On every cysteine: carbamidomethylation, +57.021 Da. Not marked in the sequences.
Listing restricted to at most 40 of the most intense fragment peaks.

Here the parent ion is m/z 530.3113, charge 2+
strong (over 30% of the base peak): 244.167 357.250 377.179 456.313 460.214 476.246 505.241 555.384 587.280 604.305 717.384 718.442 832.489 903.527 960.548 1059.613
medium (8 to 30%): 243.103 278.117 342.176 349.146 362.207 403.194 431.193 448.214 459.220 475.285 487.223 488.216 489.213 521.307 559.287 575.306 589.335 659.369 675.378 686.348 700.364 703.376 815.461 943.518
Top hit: VGANYVVLPK
Chance of being right: 0.99
Runners-up: nothing close
Modified residues: none
Chemical formula: C50H82N12O13
Calculated monoisotopic mass: 1058.6124 Da
Share of listed intensity explained: 79%
Bonds covered: 8 of 9
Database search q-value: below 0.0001
Taxon: Akkermansia muciniphila
Observed mass: 1058.608 Da
Residues the ladder does not order: P9-K10
Peak labels: y2 244.167, b4 342.176, y3 357.250, int YVV 362.207, int NYV 377.179, int ANYV 448.214, y4 456.313, int NYVV 476.246, b5-H2O 487.223, b5-NH3 488.216, b5 505.241, precursor-H2O++ 521.307, y5 555.384, b6-NH3 587.280, b6 604.305, a7 675.378, b7-NH3 686.348, b7 703.376, y6 718.442, y7-NH3 815.461, y7 832.489, y8 903.527, y9-NH3 943.518, y9 960.548, precursor 1059.613

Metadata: Taxon: Akkermansia muciniphila ATCC BAA-835. Sample details: strain: ATCC BAA-835; treatment: monoculture; medium: BHI base medium; material: cell pellet; time: 24 h. The digesting enzyme was trypsin. Run on timsTOF Pro.